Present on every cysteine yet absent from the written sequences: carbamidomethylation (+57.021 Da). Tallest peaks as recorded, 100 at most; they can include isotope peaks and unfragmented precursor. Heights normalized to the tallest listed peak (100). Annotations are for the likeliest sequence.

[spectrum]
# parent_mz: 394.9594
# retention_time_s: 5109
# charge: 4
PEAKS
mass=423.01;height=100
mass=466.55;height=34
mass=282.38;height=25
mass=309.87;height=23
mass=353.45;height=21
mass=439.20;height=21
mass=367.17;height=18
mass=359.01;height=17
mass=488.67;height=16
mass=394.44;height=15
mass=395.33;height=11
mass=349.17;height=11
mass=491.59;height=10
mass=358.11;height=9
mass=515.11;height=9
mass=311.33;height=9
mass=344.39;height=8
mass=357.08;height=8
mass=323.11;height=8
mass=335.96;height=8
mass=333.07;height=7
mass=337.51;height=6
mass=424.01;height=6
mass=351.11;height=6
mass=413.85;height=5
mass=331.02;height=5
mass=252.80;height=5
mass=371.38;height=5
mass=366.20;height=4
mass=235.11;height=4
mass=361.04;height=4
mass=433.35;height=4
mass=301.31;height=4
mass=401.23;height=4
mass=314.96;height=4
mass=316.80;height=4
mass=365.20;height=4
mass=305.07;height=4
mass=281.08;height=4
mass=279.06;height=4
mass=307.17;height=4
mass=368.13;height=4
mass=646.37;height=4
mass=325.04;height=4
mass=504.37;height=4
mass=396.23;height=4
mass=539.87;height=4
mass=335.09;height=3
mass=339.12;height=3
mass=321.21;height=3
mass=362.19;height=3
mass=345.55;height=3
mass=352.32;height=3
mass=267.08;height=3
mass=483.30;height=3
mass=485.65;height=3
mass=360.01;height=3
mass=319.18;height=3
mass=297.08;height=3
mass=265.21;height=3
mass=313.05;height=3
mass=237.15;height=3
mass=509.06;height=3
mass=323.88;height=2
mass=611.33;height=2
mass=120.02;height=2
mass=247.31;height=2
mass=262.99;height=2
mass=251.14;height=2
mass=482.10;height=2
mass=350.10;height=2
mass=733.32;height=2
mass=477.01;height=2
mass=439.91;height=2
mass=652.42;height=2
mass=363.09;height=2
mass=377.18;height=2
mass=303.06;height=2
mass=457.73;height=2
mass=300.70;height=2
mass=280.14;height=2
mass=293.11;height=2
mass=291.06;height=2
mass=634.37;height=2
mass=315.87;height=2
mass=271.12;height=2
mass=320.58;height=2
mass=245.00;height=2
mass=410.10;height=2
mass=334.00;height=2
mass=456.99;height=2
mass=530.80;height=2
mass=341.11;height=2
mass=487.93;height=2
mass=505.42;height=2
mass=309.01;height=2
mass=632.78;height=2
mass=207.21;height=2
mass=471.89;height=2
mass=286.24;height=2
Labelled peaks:
- y4, 504.37
- y7^2, 423.01
- y7^3, 282.38
- y8^2, 466.55
- y8^3, 311.33
- y11^3, 439.20
- b5, 646.37
- b6, 733.32
- b6^2, 367.17
- b6-H2O^2, 358.11
- F immonium, 120.02
- y4 13C, 505.42
Possible sequences:
  DFHVFSPDKPFKL (firm)
PTMs: none
Molecular formula: C77H109N17O19
Monoisotopic mass: 1575.8086 Da
Bonds covered: 4 of 12
Protein: Putative hydrolase C777.06c (SPCC777.06c, O74545)
Residues: 158-170
Organism: Schizosaccharomyces pombe
Observed mass: 1575.808 Da

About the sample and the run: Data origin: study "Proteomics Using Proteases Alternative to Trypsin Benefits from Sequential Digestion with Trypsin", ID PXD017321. The sample analysed here came from Schizosaccharomyces pombe OY26. The sample: strain: oy26; material: whole cell lysate; extract: in-gel digest with AspN. Peptides were produced with Asp-N as the protease. The peptide ions were fragmented by CID; the mass spectrometer was LTQ Orbitrap Elite. Fragment tolerance: 0.5 m/z.